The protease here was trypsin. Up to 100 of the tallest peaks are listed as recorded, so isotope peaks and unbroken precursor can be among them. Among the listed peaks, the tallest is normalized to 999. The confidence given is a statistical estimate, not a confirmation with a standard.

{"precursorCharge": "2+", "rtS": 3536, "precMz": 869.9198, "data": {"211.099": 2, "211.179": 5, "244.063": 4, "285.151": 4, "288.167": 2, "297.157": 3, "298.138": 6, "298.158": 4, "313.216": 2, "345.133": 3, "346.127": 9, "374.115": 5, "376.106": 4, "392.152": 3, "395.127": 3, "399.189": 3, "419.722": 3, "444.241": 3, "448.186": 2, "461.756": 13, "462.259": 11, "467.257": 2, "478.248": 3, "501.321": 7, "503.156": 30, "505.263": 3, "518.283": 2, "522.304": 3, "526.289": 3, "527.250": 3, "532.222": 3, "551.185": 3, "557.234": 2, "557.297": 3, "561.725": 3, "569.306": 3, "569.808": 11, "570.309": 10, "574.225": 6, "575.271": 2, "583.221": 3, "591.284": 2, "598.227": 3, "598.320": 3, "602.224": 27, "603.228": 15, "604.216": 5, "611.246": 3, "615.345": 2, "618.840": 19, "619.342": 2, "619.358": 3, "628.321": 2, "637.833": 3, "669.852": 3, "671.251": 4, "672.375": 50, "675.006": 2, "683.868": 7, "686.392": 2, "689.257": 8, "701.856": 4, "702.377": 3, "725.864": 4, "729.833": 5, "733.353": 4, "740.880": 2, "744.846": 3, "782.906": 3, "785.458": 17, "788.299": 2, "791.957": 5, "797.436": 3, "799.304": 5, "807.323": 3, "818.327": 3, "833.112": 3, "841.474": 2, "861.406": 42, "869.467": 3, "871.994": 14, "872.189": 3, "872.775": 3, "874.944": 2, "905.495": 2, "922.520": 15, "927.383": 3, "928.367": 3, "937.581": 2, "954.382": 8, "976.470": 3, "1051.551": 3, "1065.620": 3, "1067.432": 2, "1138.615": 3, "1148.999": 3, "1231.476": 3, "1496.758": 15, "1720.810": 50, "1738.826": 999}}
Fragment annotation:
* 501.32 = y4
* 615.35 = y5 +N
* 672.38 = y6 +G
* 785.46 = y7 +L
* 922.52 = y8 +H
* 461.76 = y8++
* 569.31 = y10++ +SQ
* 618.84 = y11++ +V
* 1496.76 = y13 +ME
* 374.12 = b3 +C[Pyro-carbamidomethyl]VM
* 503.16 = b4 +E
* 602.22 = b5 +V
* 689.26 = b6 +S
* 954.38 = b8 +QH
* 598.32 = y5-NH3
* 905.50 = y8-NH3
* 671.25 = b6-H2O
* 799.30 = b7-H2O
* 611.25 = b11-NH3++
* 346.13 = a3
* 861.41 = prec-NH3++
* 1738.83 = prec
* 462.26 = y8++ isotope
* 603.23 = b5 isotope
* 619.34 = y11++ isotope
Candidates: {"C[Pyro-carbamidomethyl]VMEVSQHLGNNIVR": 0.40, "none of these": 0.60}